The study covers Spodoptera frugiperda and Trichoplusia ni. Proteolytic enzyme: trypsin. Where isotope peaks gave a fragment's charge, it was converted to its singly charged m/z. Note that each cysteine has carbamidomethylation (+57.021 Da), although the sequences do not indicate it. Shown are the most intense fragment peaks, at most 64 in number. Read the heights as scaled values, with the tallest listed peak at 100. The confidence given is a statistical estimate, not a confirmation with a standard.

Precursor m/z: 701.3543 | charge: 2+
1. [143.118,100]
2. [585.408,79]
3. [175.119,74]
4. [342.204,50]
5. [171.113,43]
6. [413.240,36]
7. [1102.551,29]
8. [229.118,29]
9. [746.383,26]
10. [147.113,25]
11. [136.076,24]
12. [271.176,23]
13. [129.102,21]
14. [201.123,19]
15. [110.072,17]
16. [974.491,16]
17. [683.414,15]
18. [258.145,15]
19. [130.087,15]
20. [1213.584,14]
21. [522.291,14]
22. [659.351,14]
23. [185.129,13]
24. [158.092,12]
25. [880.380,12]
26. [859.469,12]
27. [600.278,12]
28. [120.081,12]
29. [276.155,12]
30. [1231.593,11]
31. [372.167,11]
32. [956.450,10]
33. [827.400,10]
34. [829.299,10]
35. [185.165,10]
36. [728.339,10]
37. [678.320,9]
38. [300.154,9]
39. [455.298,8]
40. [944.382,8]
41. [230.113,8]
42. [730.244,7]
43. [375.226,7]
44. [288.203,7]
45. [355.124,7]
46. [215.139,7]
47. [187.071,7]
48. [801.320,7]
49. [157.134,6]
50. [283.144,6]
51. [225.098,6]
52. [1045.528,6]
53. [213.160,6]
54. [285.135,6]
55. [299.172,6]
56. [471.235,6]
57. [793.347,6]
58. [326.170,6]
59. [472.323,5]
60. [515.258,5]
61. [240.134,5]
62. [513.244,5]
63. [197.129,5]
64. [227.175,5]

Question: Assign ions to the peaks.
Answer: 147.113 [y_1+ +K], 276.155 [y_2+ +E], 375.226 [y_3+ +V], 522.291 [y_4+ +F], 659.351 [y_5+ +H], 746.383 [y_6+ +S], 859.469 [y_7+ +I], 974.491 [y_8+ +D], 1045.528 [y_9+ +A], 1102.551 [y_10+ +G], 1231.593 [y_11+ +E], 171.113 [b_2+ +GL], 300.154 [b_3+ +E], 129.102 [y_1-H2O+], 130.087 [y_1-NH3+], 258.145 [y_2-H2O+], 1213.584 [y_11-H2O+], 143.118 [a_2+], 372.167 [int SHF], 471.235 [int SHFV], 513.244 [int HFVE], 110.072 [Imm-H], 120.081 [Imm-F]

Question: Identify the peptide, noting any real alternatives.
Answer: GLEGADISHFVEK (0.99)

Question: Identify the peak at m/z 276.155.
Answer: Ion y_2+ is the peak at m/z 276.155: the last 2 residues (EK), charge 1+.

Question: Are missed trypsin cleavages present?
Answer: No.

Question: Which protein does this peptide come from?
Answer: Protein AF-9 (LOC118274046, A0A2H1WAF8, Spodoptera frugiperda), residues 35 to 47.